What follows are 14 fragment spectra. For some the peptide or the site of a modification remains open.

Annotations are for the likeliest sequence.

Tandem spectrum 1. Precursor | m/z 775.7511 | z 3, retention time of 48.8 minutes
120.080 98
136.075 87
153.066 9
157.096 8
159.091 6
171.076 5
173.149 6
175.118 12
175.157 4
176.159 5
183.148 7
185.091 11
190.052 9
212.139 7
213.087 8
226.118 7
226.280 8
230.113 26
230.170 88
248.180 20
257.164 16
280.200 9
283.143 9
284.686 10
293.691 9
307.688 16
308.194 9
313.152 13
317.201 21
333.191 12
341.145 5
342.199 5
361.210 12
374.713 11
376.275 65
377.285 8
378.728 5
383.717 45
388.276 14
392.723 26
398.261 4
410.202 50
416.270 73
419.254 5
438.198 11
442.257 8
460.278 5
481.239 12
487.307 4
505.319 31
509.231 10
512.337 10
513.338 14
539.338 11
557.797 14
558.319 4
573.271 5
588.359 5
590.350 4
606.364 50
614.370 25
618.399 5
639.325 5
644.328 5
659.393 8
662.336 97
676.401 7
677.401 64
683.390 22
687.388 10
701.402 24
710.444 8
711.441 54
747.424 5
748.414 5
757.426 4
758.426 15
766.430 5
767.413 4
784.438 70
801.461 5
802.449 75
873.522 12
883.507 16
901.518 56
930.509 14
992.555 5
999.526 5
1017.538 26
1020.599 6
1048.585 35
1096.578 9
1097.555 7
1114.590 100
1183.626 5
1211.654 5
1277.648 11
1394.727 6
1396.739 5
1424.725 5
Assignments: 376.28 is y1; 505.32 is y2; 606.36 is y3; 677.40 is y4; 930.51 is y7; 1017.54 is y8; 1114.59 is y9; 557.80 is y9^2+; 1277.65 is y10; 639.33 is y10^2+; 1424.73 is y11; 317.20 is b1; 416.27 is b2; 614.37 is b4; 701.40 is b5; 802.45 is b6; 901.52 is b7; 1048.59 is b8; 1211.65 is b9; 487.31 is y2-H2O; 588.36 is y3-H2O; 659.39 is y4-H2O; 999.53 is y8-H2O; 1096.58 is y9-H2O; 1097.56 is y9-NH3; 398.26 is b2-H2O; 683.39 is b5-H2O; 784.44 is b6-H2O; 883.51 is b7-H2O; 388.28 is a2; 873.52 is a7; 157.10 is int. GV; 185.09 is int. PS; 341.15 is int. SD[Dehydrated]GV; 438.20 is int. PSD[Dehydrated]GV; 509.23 is int. PSD[Dehydrated]GVA; 120.08 is F immonium; 136.08 is Y immonium; 230.17 is cleaved tag
Sequences that fit:
#1 [TMT6plex]-SVPTSTVFYPSD[Dehydrated]GVATEK[TMT6plex]	70%
#2 [TMT6plex]-SVPTSTVFYPS[Dehydrated]DGVATEK[TMT6plex]	15%
#3 something else	15%
The site of the modification is ambiguous.
Protein match: Transketolase (TKT, P29401) | Taxon: Homo sapiens

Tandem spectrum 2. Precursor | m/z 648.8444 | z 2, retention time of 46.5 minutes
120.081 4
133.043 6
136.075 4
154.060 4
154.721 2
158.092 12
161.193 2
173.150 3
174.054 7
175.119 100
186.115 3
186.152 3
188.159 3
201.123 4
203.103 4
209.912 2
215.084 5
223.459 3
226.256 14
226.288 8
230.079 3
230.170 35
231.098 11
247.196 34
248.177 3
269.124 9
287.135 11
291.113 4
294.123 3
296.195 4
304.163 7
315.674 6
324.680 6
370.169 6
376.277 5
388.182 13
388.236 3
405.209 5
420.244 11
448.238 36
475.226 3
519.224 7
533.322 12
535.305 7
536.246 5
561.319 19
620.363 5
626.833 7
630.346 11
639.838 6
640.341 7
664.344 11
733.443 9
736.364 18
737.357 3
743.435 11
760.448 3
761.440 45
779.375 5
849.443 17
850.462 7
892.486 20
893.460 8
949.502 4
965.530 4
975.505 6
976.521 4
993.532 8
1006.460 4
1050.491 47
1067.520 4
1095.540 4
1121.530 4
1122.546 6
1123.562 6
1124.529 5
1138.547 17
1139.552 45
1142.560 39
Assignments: 175.12 is y1; 304.16 is y2; 405.21 is y3; 536.25 is y4; 736.36 is y6; 849.44 is y7; 448.24 is b1; 561.32 is b2; 761.44 is b4; 892.49 is b5; 993.53 is b6; 158.09 is y1-NH3; 287.14 is y2-NH3; 388.18 is y3-NH3; 519.22 is y4-NH3; 630.35 is b3-H2O; 743.44 is b4-H2O; 975.51 is b6-H2O; 420.24 is a1; 533.32 is a2; 620.36 is a3; 733.44 is a4; 965.53 is a6; 639.84 is precursor-H2O^2+; 640.34 is precursor-NH3^2+; 201.12 is int. IS; 203.10 is int. TE-CO; 231.10 is int. TE; 230.17 is cleaved tag
Sequences that fit:
#1 [TMT6plex]-W[Dioxidation]ISIMTER	90%
Bonds covered: 6 of 7

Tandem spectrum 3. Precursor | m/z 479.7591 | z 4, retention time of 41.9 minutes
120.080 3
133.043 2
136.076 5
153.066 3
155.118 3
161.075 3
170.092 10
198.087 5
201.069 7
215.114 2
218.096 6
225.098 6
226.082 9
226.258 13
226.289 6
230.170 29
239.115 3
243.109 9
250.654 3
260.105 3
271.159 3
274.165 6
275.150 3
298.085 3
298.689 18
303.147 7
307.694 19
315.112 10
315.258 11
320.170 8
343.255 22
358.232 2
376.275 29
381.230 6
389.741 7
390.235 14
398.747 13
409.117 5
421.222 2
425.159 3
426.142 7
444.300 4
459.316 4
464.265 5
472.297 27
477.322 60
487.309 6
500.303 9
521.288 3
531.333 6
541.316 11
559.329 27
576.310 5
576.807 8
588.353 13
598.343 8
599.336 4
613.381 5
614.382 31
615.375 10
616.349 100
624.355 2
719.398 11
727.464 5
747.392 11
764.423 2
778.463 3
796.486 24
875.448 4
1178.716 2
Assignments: 376.28 is y1; 477.32 is y2; 614.38 is y3; 307.69 is y3^2+; 727.46 is y4; 796.49 is y5; 398.75 is y5^2+; 464.27 is y6^2+; 521.29 is y7^2+; 343.26 is b1; 472.30 is b2; 559.33 is b3; 616.35 is b4; 747.39 is b5; 875.45 is b6; 459.32 is y2-H2O; 298.69 is y3-H2O^2+; 389.74 is y5-H2O^2+; 390.24 is y5-NH3^2+; 576.31 is y8-H2O^2+; 576.81 is y8-NH3^2+; 541.32 is b3-H2O; 598.34 is b4-H2O; 315.26 is a1; 444.30 is a2; 531.33 is a3; 588.35 is a4; 719.40 is a5; 201.07 is int. MS[Dehydrated]; 215.11 is int. QN-CO; 239.12 is int. HT; 243.11 is int. QN; 260.11 is int. MQ; 315.11 is int. NMS[Dehydrated]; 320.17 is int. S[Dehydrated]IH; 230.17 is cleaved tag
Sequences that fit:
#1 [TMT6plex]-LESGMQNMS[Dehydrated]IHTK[TMT6plex]	90%
Bonds covered: 12 of 12 | Protein match: Keratin, type II cytoskeletal 8 (KRT8, P05787) | Taxon: Homo sapiens

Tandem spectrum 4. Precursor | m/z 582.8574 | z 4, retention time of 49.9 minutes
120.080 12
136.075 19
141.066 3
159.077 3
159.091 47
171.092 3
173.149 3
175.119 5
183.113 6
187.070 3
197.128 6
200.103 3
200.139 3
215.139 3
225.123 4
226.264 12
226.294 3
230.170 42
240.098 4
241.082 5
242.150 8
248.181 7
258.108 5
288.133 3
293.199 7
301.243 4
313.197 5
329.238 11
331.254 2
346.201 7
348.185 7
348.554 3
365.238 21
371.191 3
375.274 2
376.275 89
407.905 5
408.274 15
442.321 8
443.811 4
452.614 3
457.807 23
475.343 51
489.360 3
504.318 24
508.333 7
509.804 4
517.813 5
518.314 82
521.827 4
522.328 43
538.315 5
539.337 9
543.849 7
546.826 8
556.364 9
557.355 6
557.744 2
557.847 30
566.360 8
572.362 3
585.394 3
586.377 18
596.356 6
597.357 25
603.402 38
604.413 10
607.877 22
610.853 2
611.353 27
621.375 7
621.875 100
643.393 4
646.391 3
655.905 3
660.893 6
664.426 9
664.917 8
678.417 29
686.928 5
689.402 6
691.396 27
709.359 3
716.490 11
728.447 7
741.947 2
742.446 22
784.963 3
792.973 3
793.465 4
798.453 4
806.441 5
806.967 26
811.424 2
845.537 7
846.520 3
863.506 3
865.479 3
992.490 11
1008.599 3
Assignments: 376.28 is y1; 475.34 is y2; 603.40 is y3; 716.49 is y4; 643.39 is y9^2+; 408.27 is b2^2+; 457.81 is b3^2+; 522.33 is b4^2+; 348.55 is b4^3+; 557.85 is b5^2+; 621.88 is b6^2+; 678.42 is b7^2+; 452.61 is b7^3+; 742.45 is b8^2+; 806.97 is b9^2+; 538.32 is b9^3+; 863.51 is b10^2+; 585.39 is y3-H2O; 586.38 is y3-NH3; 798.45 is b9-NH3^2+; 200.10 is int. AQ; 240.10 is int. QE-H2O; 242.15 is int. QL; 258.11 is int. QE; 371.19 is int. LQE; 230.17 is cleaved tag
Sequences that fit:
#1 [TMT6plex]-K[Succinyl]K[TMT6plex]VEAQLQELQVK[TMT6plex]	90%
Bonds covered: 11 of 12 | Protein match: Myosin-9 (MYH9, P35579) | Taxon: Homo sapiens

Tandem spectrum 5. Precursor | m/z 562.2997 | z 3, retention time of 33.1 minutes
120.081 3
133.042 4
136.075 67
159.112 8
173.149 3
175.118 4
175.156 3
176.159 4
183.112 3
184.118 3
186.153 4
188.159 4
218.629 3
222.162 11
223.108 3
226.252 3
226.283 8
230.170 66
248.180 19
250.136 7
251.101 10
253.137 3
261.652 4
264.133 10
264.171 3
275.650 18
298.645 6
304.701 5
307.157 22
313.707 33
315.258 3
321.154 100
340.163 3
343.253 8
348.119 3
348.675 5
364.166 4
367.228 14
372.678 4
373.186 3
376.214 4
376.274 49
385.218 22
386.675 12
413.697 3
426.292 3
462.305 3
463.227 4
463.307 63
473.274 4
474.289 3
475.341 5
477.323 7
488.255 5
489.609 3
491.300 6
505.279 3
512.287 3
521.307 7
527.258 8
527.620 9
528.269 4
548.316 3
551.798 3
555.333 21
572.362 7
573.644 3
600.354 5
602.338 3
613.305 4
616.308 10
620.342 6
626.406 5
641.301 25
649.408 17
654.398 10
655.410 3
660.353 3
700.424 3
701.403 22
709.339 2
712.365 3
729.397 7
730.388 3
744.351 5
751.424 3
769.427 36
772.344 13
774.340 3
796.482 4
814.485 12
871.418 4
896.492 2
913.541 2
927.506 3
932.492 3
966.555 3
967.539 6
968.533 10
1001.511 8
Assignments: 376.27 is y1; 475.34 is y2; 572.36 is y3; 701.40 is y4; 814.49 is y5; 913.54 is y6; 367.23 is b1; 184.12 is b1^2+; 527.26 is b2; 264.13 is b2^2+; 641.30 is b3; 321.15 is b3^2+; 772.34 is b4; 386.68 is b4^2+; 871.42 is b5; 555.33 is y3-NH3; 796.48 is y5-H2O; 613.31 is a3; 744.35 is a4; 133.04 is C(cam) immonium; 230.17 is cleaved tag
Sequences that fit:
#1 [TMT6plex]-HC[Carbamidomethyl]NMVLEN[Ammonia-loss]VK[TMT6plex]	75%
#2 something else	25%

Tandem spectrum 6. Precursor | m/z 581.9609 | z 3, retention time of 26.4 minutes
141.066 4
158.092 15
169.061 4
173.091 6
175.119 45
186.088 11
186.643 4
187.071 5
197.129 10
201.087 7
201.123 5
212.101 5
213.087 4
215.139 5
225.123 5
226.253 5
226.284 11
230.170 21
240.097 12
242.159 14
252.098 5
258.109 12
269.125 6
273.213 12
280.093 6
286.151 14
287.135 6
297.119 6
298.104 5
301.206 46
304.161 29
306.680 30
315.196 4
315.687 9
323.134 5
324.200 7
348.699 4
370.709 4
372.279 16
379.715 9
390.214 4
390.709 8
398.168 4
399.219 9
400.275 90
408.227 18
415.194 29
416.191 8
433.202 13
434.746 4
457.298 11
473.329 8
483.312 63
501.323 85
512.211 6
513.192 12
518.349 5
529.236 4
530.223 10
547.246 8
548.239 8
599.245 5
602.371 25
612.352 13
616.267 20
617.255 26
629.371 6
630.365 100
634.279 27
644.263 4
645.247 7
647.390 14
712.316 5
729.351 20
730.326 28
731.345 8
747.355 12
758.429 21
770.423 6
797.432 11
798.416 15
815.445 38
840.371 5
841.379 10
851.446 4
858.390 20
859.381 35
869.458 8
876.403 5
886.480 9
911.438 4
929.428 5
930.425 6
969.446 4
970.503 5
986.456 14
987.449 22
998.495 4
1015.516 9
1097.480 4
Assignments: nothing assigned
Sequences that fit: unassigned

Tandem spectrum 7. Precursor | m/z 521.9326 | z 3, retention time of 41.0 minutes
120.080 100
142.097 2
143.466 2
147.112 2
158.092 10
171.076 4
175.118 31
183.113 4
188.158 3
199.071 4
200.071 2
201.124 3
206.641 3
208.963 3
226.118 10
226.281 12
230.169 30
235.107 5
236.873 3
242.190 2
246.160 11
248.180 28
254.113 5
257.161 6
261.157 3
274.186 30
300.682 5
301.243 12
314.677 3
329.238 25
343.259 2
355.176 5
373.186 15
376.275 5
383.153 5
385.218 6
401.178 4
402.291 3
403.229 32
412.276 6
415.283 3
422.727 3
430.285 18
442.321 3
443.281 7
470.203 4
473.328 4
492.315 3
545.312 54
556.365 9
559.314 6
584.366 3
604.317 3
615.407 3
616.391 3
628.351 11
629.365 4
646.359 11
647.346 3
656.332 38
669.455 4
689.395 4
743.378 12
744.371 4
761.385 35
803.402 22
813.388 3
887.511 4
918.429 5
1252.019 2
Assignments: 175.12 is y1; 274.19 is y2; 403.23 is y3; 559.31 is y5; 656.33 is y6; 803.40 is y7; 918.43 is y8; 329.24 is b1; 430.29 is b2; 545.31 is b3; 646.36 is b4; 761.39 is b5; 158.09 is y1-NH3; 257.16 is y2-NH3; 385.22 is y3-H2O; 412.28 is b2-H2O; 628.35 is b4-H2O; 743.38 is b5-H2O; 301.24 is a1; 402.29 is a2; 254.11 is int. D[Dehydrated]GV; 383.15 is int. D[Dehydrated]GVE; 401.18 is int. FD[Dehydrated]GV; 120.08 is F immonium; 230.17 is cleaved tag
Sequences that fit:
#1 [TMT6plex]-VTDTDFD[Dehydrated]GVEVR	90%
Bonds covered: 10 of 11 | Protein match: Neutral cholesterol ester hydrolase 1 (NCEH1, Q6PIU2) | Taxon: Homo sapiens

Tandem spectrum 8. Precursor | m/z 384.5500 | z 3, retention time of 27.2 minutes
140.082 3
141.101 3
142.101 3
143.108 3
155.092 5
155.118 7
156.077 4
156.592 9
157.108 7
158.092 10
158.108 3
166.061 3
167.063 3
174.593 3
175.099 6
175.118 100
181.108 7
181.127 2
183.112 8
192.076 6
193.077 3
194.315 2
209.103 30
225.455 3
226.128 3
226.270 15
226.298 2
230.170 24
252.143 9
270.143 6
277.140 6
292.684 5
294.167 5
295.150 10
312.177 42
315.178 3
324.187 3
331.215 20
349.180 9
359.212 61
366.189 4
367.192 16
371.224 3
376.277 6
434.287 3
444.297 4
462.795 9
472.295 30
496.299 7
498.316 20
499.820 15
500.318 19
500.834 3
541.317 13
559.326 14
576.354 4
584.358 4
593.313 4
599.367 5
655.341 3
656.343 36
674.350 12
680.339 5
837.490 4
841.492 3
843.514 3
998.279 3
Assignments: 175.12 is y1; 312.18 is y2; 156.59 is y2^2+; 496.30 is y4; 593.31 is y5; 680.34 is y6; 359.21 is b1; 472.30 is b2; 559.33 is b3; 656.34 is b4; 157.11 is y1-H2O; 158.09 is y1-NH3; 294.17 is y2-H2O; 295.15 is y2-NH3; 366.19 is y3-NH3; 541.32 is b3-H2O; 331.22 is a1; 444.30 is a2; 181.11 is int. AH-CO; 209.10 is int. AH; 230.17 is cleaved tag
Sequences that fit:
#1 [TMT6plex]-ELSD[Dehydrated]IAHR	85%
#2 something else	15%
Bonds covered: 6 of 7 | Protein match: Fructose-bisphosphate aldolase A (ALDOA, P04075) | Taxon: Homo sapiens

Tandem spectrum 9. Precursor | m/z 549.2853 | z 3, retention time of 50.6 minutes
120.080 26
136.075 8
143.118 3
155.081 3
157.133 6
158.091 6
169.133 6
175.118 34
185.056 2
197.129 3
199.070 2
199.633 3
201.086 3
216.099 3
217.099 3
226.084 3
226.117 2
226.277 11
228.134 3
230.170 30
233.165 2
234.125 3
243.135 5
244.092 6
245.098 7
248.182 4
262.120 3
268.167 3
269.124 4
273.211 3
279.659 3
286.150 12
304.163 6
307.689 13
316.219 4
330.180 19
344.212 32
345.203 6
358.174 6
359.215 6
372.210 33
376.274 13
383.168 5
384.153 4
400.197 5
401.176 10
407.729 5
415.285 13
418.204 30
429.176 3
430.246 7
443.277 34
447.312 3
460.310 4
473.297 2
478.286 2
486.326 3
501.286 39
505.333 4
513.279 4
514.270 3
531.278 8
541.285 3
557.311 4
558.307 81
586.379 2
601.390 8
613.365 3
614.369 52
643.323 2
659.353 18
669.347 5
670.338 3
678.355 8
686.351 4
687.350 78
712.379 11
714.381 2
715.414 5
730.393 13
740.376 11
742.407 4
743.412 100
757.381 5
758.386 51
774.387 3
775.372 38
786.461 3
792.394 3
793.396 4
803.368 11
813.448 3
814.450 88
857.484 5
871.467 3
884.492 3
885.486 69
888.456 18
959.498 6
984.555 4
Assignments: 175.12 is y1; 304.16 is y2; 418.20 is y3; 678.36 is y5; 775.37 is y6; 888.46 is y7; 959.50 is y8; 344.21 is b1; 443.28 is b2; 558.31 is b3; 687.35 is b4; 758.39 is b5; 871.47 is b6; 158.09 is y1-NH3; 286.15 is y2-H2O; 400.20 is y3-H2O; 401.18 is y3-NH3; 513.28 is y4-H2O; 541.29 is b3-NH3; 740.38 is b5-H2O; 316.22 is a1; 415.29 is a2; 659.35 is a4; 730.39 is a5; 201.09 is int. EA; 216.10 is int. NE-CO; 226.08 is int. NE-H2O; 228.13 is int. IN; 244.09 is int. NE; 358.17 is int. IN[Ammonia-loss]F; 120.08 is F immonium; 230.17 is cleaved tag
Sequences that fit:
#1 [TMT6plex]-NVDEAIN[Ammonia-loss]FINER	75%
#2 something else	25%

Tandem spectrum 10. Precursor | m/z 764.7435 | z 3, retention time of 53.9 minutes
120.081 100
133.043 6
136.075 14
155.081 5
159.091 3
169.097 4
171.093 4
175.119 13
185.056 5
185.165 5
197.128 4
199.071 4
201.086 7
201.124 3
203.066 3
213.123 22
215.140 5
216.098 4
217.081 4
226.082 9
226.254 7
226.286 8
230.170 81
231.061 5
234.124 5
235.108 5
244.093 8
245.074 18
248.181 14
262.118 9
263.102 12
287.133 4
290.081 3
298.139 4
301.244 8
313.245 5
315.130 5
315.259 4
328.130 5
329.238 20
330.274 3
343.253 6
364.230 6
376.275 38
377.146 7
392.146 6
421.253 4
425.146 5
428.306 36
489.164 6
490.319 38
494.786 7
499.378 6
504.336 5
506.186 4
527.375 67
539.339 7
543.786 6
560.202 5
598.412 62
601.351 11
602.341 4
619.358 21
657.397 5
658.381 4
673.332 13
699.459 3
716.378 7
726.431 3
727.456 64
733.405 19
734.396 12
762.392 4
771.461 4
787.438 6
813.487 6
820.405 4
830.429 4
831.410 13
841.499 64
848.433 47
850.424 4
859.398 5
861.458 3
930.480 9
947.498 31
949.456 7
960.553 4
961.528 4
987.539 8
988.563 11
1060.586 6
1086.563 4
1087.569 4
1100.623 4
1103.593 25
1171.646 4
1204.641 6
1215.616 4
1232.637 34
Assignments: 376.28 is y1; 490.32 is y2; 619.36 is y3; 733.41 is y4; 848.43 is y5; 947.50 is y6; 1060.59 is y7; 329.24 is b1; 428.31 is b2; 527.38 is b3; 598.41 is b4; 727.46 is b5; 841.50 is b6; 988.56 is b7; 1103.59 is b8; 1232.64 is b9; 601.35 is y3-H2O; 716.38 is y4-NH3; 831.41 is y5-NH3; 930.48 is y6-NH3; 1086.56 is b8-NH3; 1215.62 is b9-NH3; 301.24 is a1; 499.38 is a3; 699.46 is a5; 1204.64 is a9; 201.09 is int. AE; 216.10 is int. EN-CO; 226.08 is int. EN-H2O; 234.12 is int. NF-CO; 235.11 is int. FD-CO; 244.09 is int. EN; 262.12 is int. NF; 263.10 is int. FD; 315.13 is int. AEN; 377.15 is int. NFD; 392.15 is int. FDE; 506.19 is int. ENFD; 120.08 is F immonium; 230.17 is cleaved tag; 1087.57 is b8-NH3 iso1
Sequences that fit:
#1 [TMT6plex]-VVVAENFDEIVN[Deamidated]NENK[TMT6plex]	85%
#2 [TMT6plex]-VVVAENFDEIVNN[Deamidated]ENK[TMT6plex]	10%
The site of the modification is ambiguous.
Bonds covered: 15 of 15 | Protein match: Protein disulfide-isomerase A3 (PDIA3, P30101) | Taxon: Homo sapiens

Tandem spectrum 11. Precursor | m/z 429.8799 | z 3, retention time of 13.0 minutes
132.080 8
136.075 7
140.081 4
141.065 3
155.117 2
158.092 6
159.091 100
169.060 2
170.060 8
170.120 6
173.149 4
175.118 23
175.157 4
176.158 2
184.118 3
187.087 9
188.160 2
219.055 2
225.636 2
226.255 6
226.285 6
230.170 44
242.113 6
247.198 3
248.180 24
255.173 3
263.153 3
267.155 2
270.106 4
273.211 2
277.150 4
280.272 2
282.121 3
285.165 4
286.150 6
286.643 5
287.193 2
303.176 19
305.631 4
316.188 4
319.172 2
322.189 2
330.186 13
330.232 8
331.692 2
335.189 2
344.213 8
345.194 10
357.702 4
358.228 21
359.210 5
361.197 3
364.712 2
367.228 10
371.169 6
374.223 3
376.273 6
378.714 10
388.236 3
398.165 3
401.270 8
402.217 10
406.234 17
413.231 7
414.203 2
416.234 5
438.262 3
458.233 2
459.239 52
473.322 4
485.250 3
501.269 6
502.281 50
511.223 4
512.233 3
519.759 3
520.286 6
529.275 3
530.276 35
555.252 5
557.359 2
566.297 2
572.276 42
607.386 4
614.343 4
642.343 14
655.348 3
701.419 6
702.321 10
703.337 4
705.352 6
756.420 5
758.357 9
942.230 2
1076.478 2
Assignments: 175.12 is y1; 303.18 is y2; 572.28 is y5; 286.64 is y5^2+; 758.36 is y6; 345.19 is b1; 402.22 is b2; 459.24 is b3; 530.28 is b4; 158.09 is y1-NH3; 285.17 is y2-H2O; 286.15 is y2-NH3; 555.25 is y5-NH3; 371.17 is y6-NH3^2+; 374.22 is a2; 502.28 is a4; 141.07 is int. GT[Dehydrated]; 270.11 is int. GT[Dehydrated]E; 398.17 is int. GT[Dehydrated]EQ; 159.09 is W immonium; 230.17 is cleaved tag
Sequences that fit:
#1 [TMT6plex]-DGGAWGT[Dehydrated]EQR	65%
#2 [TMT6plex]-DGGAWGTE[Dehydrated]QR	25%
The site of the modification is ambiguous.
Protein match: Galectin-1 (LGALS1, P09382) | Taxon: Homo sapiens

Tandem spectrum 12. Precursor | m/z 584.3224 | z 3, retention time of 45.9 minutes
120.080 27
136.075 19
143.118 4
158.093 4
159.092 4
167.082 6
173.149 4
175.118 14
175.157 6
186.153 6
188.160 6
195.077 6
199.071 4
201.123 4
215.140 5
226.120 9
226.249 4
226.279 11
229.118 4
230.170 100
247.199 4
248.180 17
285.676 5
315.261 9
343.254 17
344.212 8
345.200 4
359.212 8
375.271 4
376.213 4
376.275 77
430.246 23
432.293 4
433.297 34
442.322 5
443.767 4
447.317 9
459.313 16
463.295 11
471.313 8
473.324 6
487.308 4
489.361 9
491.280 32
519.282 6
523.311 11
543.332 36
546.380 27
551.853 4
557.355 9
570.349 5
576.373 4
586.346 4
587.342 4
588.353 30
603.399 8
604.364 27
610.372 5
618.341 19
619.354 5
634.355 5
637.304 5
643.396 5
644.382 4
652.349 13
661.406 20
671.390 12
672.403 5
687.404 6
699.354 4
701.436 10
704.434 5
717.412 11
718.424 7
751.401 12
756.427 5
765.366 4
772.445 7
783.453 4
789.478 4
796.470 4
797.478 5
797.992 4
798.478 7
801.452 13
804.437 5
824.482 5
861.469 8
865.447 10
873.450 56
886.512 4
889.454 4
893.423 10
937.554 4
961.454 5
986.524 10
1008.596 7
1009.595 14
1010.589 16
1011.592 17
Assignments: 376.28 is y1; 489.36 is y2; 546.38 is y3; 661.41 is y4; 886.51 is y6; 443.77 is y6^2+; 344.21 is b1; 491.28 is b2; 604.36 is b3; 751.40 is b4; 865.45 is b5; 643.40 is y4-H2O; 644.38 is y4-NH3; 772.45 is y5-NH3; 586.35 is b3-H2O; 587.34 is b3-NH3; 687.40 is b4-CH4SO; 576.37 is a3; 120.08 is F immonium; 230.17 is cleaved tag
Sequences that fit:
#1 [TMT6plex]-NFLM[Oxidation]NPQN[Deamidated]GLK[TMT6plex]	99%
Bonds covered: 9 of 10 | Protein match: Ubiquitin-like domain-containing CTD phosphatase 1 (UBLCP1, Q8WVY7) | Taxon: Homo sapiens

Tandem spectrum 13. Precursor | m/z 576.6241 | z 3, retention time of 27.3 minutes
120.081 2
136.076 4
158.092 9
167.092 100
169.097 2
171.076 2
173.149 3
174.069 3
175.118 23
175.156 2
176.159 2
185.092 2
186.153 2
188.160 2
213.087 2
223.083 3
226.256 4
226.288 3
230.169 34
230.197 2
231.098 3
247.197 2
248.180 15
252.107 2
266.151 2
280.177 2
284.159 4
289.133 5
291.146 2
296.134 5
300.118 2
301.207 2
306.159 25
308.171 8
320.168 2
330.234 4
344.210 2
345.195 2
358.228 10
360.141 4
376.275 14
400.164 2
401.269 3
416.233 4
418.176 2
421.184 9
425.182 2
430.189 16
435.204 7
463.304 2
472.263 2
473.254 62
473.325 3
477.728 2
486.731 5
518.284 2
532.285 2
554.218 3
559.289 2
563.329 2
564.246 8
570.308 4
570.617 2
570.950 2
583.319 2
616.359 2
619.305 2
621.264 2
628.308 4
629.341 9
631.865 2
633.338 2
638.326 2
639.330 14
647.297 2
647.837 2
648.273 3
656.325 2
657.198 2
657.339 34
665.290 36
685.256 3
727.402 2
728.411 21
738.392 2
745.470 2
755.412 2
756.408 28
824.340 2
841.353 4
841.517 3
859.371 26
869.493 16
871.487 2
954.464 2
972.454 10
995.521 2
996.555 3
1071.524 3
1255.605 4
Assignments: 175.12 is y1; 306.16 is y2; 435.20 is y3; 564.25 is y4; 665.29 is y5; 859.37 is y6; 430.19 is y6^2+; 972.45 is y7; 486.73 is y7^2+; 1071.52 is y8; 1255.61 is y10; 628.31 is y10^2+; 358.23 is b1; 473.25 is b2; 570.31 is b3; 657.34 is b4; 756.41 is b5; 869.49 is b6; 532.29 is b7^2+; 158.09 is y1-NH3; 289.13 is y2-NH3; 418.18 is y3-NH3; 841.35 is y6-H2O; 421.18 is y6-H2O^2+; 477.73 is y7-H2O^2+; 619.31 is y10-H2O^2+; 639.33 is b4-H2O; 738.39 is b5-H2O; 638.33 is b9-H2O^2+; 330.23 is a1; 629.34 is a4; 728.41 is a5; 570.62 is precursor-H2O^3+; 570.95 is precursor-NH3^3+; 185.09 is int. PS; 213.09 is int. DP; 231.10 is int. TE; 266.15 is int. PSV-H2O; 280.18 is int. LH[Carbamidomethyl]-CO; 284.16 is int. PSV; 296.13 is int. H[Carbamidomethyl]T; 300.12 is int. DPS; 308.17 is int. LH[Carbamidomethyl]; 360.14 is int. TEE; 554.22 is int. H[Carbamidomethyl]TEE; 230.17 is cleaved tag
Sequences that fit:
#1 [TMT6plex]-QDPSVLH[Carbamidomethyl]TEEMR	90%
Bonds covered: 11 of 11

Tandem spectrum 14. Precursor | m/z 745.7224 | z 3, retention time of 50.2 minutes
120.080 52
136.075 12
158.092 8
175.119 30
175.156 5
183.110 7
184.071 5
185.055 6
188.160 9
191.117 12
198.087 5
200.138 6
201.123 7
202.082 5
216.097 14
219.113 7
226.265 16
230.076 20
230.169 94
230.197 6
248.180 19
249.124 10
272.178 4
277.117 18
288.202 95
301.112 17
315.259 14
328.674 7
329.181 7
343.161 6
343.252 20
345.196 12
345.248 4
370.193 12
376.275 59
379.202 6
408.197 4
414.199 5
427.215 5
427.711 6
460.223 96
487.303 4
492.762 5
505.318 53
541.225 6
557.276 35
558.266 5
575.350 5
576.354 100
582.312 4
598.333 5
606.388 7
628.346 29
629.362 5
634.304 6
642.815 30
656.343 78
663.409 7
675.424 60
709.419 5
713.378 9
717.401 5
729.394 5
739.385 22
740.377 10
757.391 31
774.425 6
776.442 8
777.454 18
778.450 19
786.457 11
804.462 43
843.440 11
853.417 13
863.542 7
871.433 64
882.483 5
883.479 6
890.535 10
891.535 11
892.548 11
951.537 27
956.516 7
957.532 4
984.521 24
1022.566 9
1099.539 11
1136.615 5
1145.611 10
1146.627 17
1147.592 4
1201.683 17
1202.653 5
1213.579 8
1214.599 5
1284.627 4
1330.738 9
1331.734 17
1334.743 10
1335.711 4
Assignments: 376.28 is y1; 505.32 is y2; 576.35 is y3; 675.42 is y4; 804.46 is y5; 951.54 is y6; 1022.57 is y7; 1136.62 is y8; 345.20 is b1; 460.22 is b2; 557.28 is b3; 656.34 is b4; 757.39 is b5; 871.43 is b6; 984.52 is b7; 1099.54 is b8; 1213.58 is b9; 1284.63 is b10; 487.30 is y2-H2O; 786.46 is y5-H2O; 739.39 is b5-H2O; 853.42 is b6-H2O; 628.35 is a4; 729.39 is a5; 843.44 is a6; 183.11 is int. VT-H2O; 191.12 is int. AF-CO; 198.09 is int. TN-H2O; 201.12 is int. VT; 202.08 is int. N[Deamidated]N-CO; 216.10 is int. TN; 219.11 is int. AF; 230.08 is int. N[Deamidated]N; 249.12 is int. FE-CO; 277.12 is int. FE; 301.11 is int. N[Deamidated]NA; 329.18 is int. TNL; 343.16 is int. NLN[Deamidated]; 414.20 is int. LN[Deamidated]NA; 120.08 is F immonium; 230.17 is cleaved tag
Sequences that fit:
#1 [TMT6plex]-DDPVTNLN[Deamidated]NAFEVAEK[TMT6plex]	95%
#2 [TMT6plex]-DDPVTNLNN[Deamidated]AFEVAEK[TMT6plex]	5%
The site of the modification is ambiguous.
Bonds covered: 15 of 15 | Protein match: Alpha-actinin-4 (ACTN4, O43707) | Taxon: Homo sapiens

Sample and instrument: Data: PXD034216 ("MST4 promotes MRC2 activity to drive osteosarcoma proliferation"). Taxon: Homo sapiens. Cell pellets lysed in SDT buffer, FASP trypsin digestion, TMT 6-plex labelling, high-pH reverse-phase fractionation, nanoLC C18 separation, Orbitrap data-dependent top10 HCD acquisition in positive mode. Sample conditions: strain: SaOS-2; material: osteosarcoma cells; tmt mix: MST4 overexpression and empty vector control, three replicates each. Cleavage enzyme: trypsin. Note that the data were acquired on Orbitrap Fusion with HCD fragmentation.